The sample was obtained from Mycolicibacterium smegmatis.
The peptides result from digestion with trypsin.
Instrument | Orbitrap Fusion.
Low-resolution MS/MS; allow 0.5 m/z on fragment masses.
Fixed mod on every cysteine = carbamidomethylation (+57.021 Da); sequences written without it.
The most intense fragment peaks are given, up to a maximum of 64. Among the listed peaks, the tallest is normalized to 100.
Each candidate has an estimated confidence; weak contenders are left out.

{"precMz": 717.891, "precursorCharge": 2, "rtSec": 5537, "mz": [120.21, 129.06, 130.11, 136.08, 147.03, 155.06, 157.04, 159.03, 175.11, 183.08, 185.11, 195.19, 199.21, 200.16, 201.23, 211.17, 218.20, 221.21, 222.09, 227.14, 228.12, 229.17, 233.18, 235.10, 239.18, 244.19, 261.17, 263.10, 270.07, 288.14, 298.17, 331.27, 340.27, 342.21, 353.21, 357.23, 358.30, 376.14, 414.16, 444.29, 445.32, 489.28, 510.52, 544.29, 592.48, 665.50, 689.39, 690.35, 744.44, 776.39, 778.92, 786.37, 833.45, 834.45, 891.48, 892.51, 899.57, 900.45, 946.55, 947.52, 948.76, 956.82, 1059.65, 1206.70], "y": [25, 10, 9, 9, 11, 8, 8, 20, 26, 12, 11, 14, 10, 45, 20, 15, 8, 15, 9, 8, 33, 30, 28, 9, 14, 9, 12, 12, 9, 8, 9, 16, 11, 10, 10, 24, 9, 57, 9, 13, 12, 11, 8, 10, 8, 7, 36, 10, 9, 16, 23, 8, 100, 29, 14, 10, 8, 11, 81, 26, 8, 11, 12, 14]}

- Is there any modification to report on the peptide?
  Negative.

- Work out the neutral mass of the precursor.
  Neutral mass: 1433.767 Da; formula: (m/z − 1.00728) × 2.

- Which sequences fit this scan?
  IDFILGSPAFAQR - 0.99

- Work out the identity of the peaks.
  imm(F) (120.21); y1-H2O (157.04); y1 (175.11); b2-H2O (211.17); b2 (229.17); y3-NH3 (357.23); b3 (376.14); b4 (489.28); y5 (592.48); y6 (689.39); y6 isotope (690.35); y7 (776.39); y8 (833.45); y8 isotope (834.45); y9 (946.55); y9 isotope (947.52); y10 (1059.65); y11 (1206.70)

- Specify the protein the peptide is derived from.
  Exodeoxyribonuclease III protein XthA (xthA, I7F6R7), residues 221 to 233.

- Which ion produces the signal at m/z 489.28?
  m/z 489.28 is b4: the first 4 residues (IDFI), charge 1+.